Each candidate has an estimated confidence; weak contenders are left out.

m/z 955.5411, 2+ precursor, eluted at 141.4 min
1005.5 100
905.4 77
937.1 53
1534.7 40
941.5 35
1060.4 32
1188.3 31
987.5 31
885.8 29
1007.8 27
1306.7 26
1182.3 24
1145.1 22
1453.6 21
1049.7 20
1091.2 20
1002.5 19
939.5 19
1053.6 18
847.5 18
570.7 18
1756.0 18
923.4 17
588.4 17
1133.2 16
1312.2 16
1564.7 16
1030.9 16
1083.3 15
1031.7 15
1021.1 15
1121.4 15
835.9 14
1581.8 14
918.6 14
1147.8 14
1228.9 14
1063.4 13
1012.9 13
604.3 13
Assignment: [TMT6plex]-VQFWDSATGTLVK[TMT6plex]
Est. probability: 99%
Other candidates: none
Modifications: a TMT 6/10/11-plex tag on the N-terminus and a TMT 6/10/11-plex tag on K13
Formula: C83[13C]8H142N18[15N]2O24
Precursor mass error: -2.0 ppm
Matched intensity: 38%
Cleavages seen: 8 of 12
Protein: U3 small nucleolar RNA-associated protein 4 homolog (UTP4, Q969X6)
Measured neutral mass: 1909.068 Da
What each peak is:
588.4 y(3)
604.3 b(3)
847.5 y(6)
905.4 b(5)
918.6 y(7)
1005.5 y(8)
1063.4 b(7)
1306.7 y(10)
1453.6 y(11)
1534.7 b(12)
1564.7 y(12)-17
1581.8 y(12)

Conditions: In terms of species, the sample is from Homo sapiens. The study engineers an Fc-based transport vehicle binding CD98hc (SLC3A2) to carry antibodies across the blood-brain barrier, and characterises its kinetics and biodistribution in knock-in mice and cynomolgus monkeys. These runs are TMT-multiplexed proteomics of isolated brain vessels (capillaries), likely used to profile membrane transporter targets such as CD98hc at the blood-brain barrier. The runs are two TMT sets, each split into 8 high-pH fractions. Protein digestion was performed with trypsin. MS instrument: Orbitrap Fusion | fragmentation: CID. Fragment m/z values are accurate only to about 0.5.